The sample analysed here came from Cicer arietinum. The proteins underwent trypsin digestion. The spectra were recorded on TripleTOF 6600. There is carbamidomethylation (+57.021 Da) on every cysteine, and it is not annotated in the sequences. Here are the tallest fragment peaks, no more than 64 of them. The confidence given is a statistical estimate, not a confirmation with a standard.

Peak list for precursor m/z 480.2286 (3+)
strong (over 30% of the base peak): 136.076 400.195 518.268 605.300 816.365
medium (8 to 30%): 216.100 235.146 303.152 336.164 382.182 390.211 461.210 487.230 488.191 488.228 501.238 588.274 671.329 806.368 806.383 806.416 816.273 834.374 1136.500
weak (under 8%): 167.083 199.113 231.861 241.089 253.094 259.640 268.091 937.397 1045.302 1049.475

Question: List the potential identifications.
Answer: YVHSPSYSQSQR - secure

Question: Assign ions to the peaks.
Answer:
| m/z | ion |
|---|---|
| 390.211 | y3 |
| 518.268 | y4 |
| 259.640 | y4++ |
| 605.300 | y5 |
| 303.152 | y5++ |
| 400.195 | b3 |
| 487.230 | b4 |
| 336.164 | b6++ |
| 834.374 | b7 |
| 461.210 | b8++ |
| 1049.475 | b9 |
| 1136.500 | b10 |
| 501.238 | y4-NH3 |
| 588.274 | y5-NH3 |
| 382.182 | b3-H2O |
| 816.365 | b7-H2O |
| 235.146 | a2 |
| 806.383 | a7 |
| 216.100 | int(SQ) |
| 136.076 | immonium Y |

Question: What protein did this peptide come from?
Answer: Transcription factor 25 (LOC101500391, A0A1S2YVJ0), residues 246 to 257.